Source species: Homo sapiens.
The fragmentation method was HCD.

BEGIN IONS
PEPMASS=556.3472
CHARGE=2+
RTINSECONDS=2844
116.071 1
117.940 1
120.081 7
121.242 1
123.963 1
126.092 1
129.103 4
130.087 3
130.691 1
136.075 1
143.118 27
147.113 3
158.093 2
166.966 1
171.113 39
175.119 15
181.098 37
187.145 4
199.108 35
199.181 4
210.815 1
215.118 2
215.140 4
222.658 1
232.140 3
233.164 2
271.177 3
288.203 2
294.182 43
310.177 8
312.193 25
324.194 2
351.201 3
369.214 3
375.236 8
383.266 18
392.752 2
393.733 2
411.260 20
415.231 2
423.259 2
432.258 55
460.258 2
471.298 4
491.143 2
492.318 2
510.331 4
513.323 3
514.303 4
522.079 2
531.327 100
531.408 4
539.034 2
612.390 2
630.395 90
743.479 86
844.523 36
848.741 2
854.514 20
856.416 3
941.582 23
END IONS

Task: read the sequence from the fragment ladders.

Precursor m/z = 556.3472, charge = 2+, neutral mass = 1110.680 Da.

y series, read from the C-terminus, starting from water plus a proton (19.018):
y1 175.119: +156.101 = R
y2 288.203: +113.084 = L/I
y3 375.236: +87.033 = S
y4 432.258: +57.022 = G
y5 531.327: +99.069 = V
y6 630.395: +99.068 = V
y7 743.479: +113.084 = L/I
y8 844.523: +101.044 = T
y9 941.582: +97.059 = P
Mass difference, last y ion to MH+: 170.11 = perhaps A + V, or G + L/I (order unknown)

b ladder, starting at 1.007 for a proton, read from the N-terminus:
b2 171.113: +170.106 = perhaps A + V, or G + L/I (order unknown)
b4 369.214: +198.101 = perhaps P + T (order unknown)

From these steps alone: [gap 170.106]PTLVVGSLR. L stands for leucine or isoleucine, which have the same mass.

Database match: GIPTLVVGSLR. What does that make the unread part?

- GI: calculated 170.106, observed 170.106
Total: 1110.676 Da calculated, 1110.680 Da from the precursor.

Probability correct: 0.99
Peak identities: a2 at 143.118, y1-NH3 at 158.093, b2 at 171.113, y1 at 175.119, int(PT-H2O) at 181.098, int(TL-CO) at 187.145, int(PT) at 199.108, int(TL) at 215.140, y2-NH3 at 271.177, y2 at 288.203, int(IPT-H2O) at 294.182, int(IPT) at 312.193, b4-H2O at 351.201, b4 at 369.214, y3 at 375.236, int(PTLV) at 411.260, y4-NH3 at 415.231, y4 at 432.258, y9^2 at 471.298, int(PTLVV) at 510.331, y5-NH3 at 514.303, y5 at 531.327, y6-H2O at 612.390, y6 at 630.395, y7 at 743.479, y8 at 844.523, y9 at 941.582